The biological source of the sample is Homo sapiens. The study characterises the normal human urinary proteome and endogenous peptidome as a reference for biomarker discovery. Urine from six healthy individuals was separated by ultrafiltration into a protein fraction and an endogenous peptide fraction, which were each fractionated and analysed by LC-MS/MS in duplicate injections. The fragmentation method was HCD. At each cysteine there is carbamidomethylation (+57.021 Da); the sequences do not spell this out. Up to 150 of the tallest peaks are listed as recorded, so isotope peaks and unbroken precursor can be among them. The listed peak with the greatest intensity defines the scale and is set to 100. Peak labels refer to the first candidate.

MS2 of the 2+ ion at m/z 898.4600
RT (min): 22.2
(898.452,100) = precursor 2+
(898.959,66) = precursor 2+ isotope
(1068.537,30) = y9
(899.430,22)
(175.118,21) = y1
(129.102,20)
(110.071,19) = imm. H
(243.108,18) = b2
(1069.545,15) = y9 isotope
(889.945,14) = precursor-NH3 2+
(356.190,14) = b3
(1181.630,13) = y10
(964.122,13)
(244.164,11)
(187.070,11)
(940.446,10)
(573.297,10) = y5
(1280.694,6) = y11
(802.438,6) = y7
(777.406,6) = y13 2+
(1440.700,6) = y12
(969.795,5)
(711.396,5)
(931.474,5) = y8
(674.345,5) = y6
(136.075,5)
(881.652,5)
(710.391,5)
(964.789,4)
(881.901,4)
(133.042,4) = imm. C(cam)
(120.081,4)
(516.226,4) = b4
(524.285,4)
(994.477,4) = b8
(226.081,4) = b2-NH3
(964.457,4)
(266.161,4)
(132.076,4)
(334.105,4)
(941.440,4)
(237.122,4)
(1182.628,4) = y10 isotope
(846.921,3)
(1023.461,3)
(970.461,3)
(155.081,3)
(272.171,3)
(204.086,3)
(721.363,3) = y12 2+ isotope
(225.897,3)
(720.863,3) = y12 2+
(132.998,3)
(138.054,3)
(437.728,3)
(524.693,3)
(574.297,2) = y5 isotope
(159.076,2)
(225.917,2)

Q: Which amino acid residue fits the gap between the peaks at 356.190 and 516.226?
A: Spacing 160.036 -> cysteine (C) with carbamidomethylation, residue mass 160.031.

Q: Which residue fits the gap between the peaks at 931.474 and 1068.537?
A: Measured gap 137.063 versus residue mass 137.059: a match to histidine (H).

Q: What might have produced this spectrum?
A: NQLCVLHEKTPVSDR - 99%

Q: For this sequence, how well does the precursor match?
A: With a calculated m/z of 898.4596, the error comes to +0.4 ppm.